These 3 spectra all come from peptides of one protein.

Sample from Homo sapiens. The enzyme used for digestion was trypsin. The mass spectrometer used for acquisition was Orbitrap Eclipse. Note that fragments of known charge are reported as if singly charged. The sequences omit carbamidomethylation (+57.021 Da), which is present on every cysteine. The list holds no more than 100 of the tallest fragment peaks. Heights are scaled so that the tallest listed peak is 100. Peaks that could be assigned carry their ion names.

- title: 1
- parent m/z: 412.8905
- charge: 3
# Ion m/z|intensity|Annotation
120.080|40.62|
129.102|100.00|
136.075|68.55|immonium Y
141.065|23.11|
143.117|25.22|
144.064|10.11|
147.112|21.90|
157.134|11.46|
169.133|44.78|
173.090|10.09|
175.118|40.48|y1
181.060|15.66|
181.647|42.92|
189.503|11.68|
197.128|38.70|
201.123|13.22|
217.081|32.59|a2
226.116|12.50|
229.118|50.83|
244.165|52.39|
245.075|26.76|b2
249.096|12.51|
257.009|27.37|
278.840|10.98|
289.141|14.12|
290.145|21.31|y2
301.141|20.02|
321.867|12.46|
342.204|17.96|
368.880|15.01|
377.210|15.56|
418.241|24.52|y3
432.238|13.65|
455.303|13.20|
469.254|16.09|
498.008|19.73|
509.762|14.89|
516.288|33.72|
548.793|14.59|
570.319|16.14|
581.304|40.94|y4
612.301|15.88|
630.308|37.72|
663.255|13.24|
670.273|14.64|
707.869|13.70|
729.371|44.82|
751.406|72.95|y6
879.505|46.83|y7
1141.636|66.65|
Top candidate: DELKGIYKDR 0.99

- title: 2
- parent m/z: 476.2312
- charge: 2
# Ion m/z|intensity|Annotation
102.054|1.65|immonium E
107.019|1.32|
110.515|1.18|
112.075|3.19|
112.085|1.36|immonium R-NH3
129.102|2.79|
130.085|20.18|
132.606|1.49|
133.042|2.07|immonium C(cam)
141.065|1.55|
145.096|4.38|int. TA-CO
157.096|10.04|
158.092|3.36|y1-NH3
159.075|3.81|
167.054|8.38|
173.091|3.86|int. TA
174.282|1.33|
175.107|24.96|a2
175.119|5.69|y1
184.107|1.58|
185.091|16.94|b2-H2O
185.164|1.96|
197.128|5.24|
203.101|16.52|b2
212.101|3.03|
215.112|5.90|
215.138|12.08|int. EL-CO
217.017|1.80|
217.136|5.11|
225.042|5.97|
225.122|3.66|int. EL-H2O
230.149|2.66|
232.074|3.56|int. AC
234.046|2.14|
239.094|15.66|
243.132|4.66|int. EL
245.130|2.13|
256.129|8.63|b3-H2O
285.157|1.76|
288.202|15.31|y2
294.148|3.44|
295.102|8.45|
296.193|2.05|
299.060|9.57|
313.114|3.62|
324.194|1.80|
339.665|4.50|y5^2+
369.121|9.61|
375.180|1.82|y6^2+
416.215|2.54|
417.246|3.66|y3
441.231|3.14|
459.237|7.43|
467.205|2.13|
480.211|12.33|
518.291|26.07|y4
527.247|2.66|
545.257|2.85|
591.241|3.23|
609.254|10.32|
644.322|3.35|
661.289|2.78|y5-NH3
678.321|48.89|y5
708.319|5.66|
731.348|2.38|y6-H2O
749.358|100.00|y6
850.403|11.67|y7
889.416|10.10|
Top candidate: TTACTELR 0.99

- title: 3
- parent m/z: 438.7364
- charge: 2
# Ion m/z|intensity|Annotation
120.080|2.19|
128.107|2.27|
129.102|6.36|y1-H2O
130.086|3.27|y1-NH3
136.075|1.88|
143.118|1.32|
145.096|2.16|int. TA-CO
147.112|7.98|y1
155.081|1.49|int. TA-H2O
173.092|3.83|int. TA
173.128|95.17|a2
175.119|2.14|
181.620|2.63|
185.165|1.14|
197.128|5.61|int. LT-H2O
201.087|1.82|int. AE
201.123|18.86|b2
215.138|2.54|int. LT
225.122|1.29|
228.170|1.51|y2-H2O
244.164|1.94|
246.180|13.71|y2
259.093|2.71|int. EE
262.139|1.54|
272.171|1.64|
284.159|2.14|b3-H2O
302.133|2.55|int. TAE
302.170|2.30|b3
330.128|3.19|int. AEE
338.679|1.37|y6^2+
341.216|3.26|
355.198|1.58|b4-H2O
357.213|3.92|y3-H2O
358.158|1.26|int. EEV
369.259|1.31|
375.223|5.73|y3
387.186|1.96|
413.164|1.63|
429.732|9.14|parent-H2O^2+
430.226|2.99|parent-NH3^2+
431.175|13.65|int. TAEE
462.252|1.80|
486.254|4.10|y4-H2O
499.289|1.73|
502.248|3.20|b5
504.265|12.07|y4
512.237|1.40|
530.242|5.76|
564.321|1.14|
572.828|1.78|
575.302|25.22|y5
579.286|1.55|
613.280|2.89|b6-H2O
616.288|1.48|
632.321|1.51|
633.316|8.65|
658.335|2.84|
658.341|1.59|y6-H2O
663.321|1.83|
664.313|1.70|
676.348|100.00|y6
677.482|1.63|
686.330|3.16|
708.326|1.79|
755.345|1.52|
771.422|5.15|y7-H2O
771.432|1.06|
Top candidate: SLTAEEVK 0.99

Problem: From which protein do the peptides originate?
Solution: ATPase family AAA domain-containing protein 2 (ATAD2, Q6PL18).

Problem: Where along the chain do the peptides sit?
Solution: DELKGIYKDR (395-404), SLTAEEVK (969-976), TTACTELR (1258-1265).

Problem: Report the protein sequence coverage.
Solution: The coverage comes to 26 of 1390 residues, or 2%.